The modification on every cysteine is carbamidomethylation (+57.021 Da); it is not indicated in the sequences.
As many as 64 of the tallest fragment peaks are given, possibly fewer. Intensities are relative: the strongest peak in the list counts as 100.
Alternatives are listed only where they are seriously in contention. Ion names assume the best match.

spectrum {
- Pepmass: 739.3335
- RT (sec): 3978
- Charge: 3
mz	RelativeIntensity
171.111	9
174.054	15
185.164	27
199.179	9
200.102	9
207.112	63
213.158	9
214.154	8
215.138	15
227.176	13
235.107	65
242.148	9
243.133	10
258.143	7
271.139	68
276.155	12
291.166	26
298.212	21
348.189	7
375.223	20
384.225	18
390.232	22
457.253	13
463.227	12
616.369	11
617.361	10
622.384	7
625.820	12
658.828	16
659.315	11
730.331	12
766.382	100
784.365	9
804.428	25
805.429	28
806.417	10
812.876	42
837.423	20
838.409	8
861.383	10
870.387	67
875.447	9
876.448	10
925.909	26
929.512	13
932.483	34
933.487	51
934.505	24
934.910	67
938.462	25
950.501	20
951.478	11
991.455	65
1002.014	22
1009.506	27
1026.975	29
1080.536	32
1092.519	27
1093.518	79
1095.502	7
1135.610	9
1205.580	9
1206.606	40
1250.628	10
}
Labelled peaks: y3 (291.166); y4 (390.232); y9 (950.501); y11 (1135.610); y12 (1250.628); y12++ (625.820); y15++ (784.365); y16++ (812.876); y17++ (870.387); y18++ (934.910); y19++ (991.455); y20++ (1026.975); b2 (235.107); b3 (348.189); y9-H2O (932.483); y17-H2O++ (861.383); y18-H2O++ (925.909); a2 (207.112); int. IV-CO (185.164); int. LI-CO (199.179); int. IV (213.158); int. LE-CO (215.138); int. LI (227.176); int. LE (243.133)
Assignment: YALEDGSDDDGKSCSLIVGSK
How sure: confident
Calculated mass: 2214.9951 Da | Precursor mass error: -7.4 ppm | Share of listed intensity explained: 43% | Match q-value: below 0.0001 | Species: Cricetulus griseus | Measured neutral mass: 2214.979 Da | Order taken from the database: S7-D9, G11-K12, S13-I17, G19-K21
Probably co-isolated: AAQLCGAGMAAVVEK [z=2] - b3 (271.139); y2 (276.155); y3 (375.223); b4 (384.225); y6 (616.369); y8 (804.428); y11 (1092.519)

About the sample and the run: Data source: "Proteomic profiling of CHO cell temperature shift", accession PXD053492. The sample originates from Cricetulus griseus. Recorded for this sample: strain: CHO-K1 (monoclonal antibody producing); material: cells; medium: SFM-II; treatment: 37 °C (no shift). enzyme=trypsin. The instrument was Orbitrap Eclipse, and the fragmentation method was HCD.